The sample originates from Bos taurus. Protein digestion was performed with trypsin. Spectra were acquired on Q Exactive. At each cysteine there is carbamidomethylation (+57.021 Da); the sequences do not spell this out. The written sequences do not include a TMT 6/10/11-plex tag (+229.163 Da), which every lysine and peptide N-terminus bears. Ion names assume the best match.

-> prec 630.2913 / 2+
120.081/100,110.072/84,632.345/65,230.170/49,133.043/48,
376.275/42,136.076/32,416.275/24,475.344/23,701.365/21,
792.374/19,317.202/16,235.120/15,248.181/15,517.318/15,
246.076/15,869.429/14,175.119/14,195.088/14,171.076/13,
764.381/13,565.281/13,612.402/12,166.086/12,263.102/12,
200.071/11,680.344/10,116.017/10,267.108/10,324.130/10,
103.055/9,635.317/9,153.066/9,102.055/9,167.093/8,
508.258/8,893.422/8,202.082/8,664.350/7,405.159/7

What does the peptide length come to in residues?
It contains 9 residues.

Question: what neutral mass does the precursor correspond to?
Applying (m/z − 1.00728) × 2 yields 1258.568 Da.

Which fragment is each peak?
y1 +F 166.086 | b1 +S 317.202 | b3 +VT 517.318 | b4 +D 632.345 | b5 +C 792.374 | b6 +T 893.422 | y2-NH3 263.102 | a5 764.381 | F immonium 120.081 | C(cam) immonium 133.043 | intact tag 230.170

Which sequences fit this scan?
{"SVTDCTSNF": "almost certain"}

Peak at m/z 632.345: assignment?
The ion b4 accounts for m/z 632.345: the first 4 residues (SVTD), charge 1+.

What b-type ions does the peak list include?
b1, b3, b4, b5 and b6.

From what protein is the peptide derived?
Serotransferrin (TF, Q29443), residues 637 to 645.

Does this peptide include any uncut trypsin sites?
Missed cleavages: none.